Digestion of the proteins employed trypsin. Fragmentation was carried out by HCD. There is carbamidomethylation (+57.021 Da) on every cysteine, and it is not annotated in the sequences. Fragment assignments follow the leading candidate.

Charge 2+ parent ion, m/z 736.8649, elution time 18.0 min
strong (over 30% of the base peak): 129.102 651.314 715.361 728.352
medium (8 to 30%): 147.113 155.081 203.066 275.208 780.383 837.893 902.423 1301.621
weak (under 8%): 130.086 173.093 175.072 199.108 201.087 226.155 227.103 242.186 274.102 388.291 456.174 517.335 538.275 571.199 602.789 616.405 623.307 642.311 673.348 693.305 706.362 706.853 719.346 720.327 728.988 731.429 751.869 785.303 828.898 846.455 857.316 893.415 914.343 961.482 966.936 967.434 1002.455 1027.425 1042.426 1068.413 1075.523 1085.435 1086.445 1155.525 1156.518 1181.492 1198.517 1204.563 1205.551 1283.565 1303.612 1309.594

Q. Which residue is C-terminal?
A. Lysine [K].

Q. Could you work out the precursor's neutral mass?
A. It comes to 1471.715 Da, via (m/z − 1.00728) × 2.

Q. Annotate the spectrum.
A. 147.11 y1 +K, 275.21 y2 +K, 388.29 y3 +I, 517.34 y4 +E, 616.41 y5 +V, 731.43 y6 +D, 846.46 y7 +D, 961.48 y8 +D, 1075.52 y9 +N, 1204.56 y10 +E, 602.79 y10²⁺, 1301.62 y11 +P, 651.31 y11²⁺, 1085.44 b9, 1198.52 b10 +I, 129.10 y1-H2O, 130.09 y1-NH3, 642.31 y11-H2O²⁺, 1068.41 b9-NH3, 1181.49 b10-NH3, 1309.59 b11-NH3, 728.35 parent-NH3²⁺, 199.11 int(PE-CO), 227.10 int(PE), 242.19 int(IK), 456.17 int(PEND), 571.20 int(PENDD), 1086.45 b9 isotope

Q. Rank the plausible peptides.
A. [Carbamyl]-KPENDDDVEIKK [99%]

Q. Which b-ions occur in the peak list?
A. b9 and b10.